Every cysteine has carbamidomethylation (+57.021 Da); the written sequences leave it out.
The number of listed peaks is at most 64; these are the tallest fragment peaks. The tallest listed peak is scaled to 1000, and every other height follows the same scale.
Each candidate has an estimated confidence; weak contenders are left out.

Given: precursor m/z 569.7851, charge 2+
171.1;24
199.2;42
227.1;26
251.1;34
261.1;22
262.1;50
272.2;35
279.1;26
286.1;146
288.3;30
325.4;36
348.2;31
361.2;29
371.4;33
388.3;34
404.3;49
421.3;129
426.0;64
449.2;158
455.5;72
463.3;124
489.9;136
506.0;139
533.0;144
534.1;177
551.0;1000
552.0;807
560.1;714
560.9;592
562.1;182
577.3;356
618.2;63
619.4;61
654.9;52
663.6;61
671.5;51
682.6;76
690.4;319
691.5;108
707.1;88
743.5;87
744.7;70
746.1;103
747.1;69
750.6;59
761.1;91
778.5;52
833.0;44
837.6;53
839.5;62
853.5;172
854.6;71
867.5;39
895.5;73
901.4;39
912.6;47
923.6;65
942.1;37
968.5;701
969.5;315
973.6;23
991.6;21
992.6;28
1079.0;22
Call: AVDYLN[Deamidated]SLDK - 0.55
Precursor neutral mass: 1137.556 Da
Fragment matches: y8 at 968.5, y5 at 577.3, y6 at 690.4, y8 iso1 at 969.5, y7 at 853.5, b4 at 449.2, b3 at 286.1, a4 at 421.3, y6 iso1 at 691.5, y7 iso1 at 854.6, y2 at 262.1, b9 at 992.6, b2 at 171.1

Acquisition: organism=Populus tremula x Populus alba. Sample conditions: strain: INRA 717-1B4; material: leaf; extract: chitin bead affinity pull-down, SDS-PAGE gel slice in-gel tryptic digest. Digestion protease: trypsin. The instrument in this experiment was LTQ Orbitrap Velos. Expect fragment mass errors of up to 0.5 m/z.